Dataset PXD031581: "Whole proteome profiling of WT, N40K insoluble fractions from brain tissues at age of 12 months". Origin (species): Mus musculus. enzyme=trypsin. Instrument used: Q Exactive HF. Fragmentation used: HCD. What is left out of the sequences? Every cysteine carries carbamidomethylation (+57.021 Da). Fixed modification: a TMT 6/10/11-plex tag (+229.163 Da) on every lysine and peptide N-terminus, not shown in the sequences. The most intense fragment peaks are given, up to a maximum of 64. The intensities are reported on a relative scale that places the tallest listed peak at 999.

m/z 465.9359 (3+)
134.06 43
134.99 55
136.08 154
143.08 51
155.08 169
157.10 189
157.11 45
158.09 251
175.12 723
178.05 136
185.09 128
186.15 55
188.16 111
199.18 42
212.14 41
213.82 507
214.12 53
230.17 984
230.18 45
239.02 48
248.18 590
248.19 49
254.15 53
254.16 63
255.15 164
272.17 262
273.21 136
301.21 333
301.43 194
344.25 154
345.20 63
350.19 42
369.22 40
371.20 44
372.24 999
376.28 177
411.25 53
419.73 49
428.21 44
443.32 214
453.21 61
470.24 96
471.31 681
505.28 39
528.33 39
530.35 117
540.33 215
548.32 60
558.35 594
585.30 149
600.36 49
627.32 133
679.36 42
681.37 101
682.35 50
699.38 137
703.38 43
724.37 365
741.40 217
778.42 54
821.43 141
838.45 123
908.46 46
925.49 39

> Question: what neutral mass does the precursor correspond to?
The neutral mass is 1394.786 Da, from (m/z − 1.00728) × 3.

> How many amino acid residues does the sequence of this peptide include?
Residue count: 11.

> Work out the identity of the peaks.
175.12 is y1 +R, 272.17 is y2 +P, 741.40 is y6, 371.20 is y6(2+), 838.45 is y7 +P, 419.73 is y7(2+), 925.49 is y8 +S, 301.21 is b1 +A, 372.24 is b2 +A, 471.31 is b3 +V, 558.35 is b4 +S, 157.11 is y1-H2O, 158.09 is y1-NH3, 254.16 is y2-H2O, 255.15 is y2-NH3, 411.25 is y3-NH3, 627.32 is y5-NH3, 724.37 is y6-NH3, 821.43 is y7-NH3, 908.46 is y8-NH3, 540.33 is b4-H2O, 273.21 is a1, 344.25 is a2, 443.32 is a3, 530.35 is a4, 157.10 is internal SP-CO, 185.09 is internal SP, 470.24 is internal PSER, 230.17 is intact tag

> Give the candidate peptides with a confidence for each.
* AAVSPPSERPR (prob. 99%)

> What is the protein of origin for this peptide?
Phosphatidylinositol 4,5-bisphosphate 5-phosphatase A (Inpp5j, P59644), residues 66 to 76.

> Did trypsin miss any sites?
Zero missed sites.

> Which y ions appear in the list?
y1, y2, y6, y7 and y8.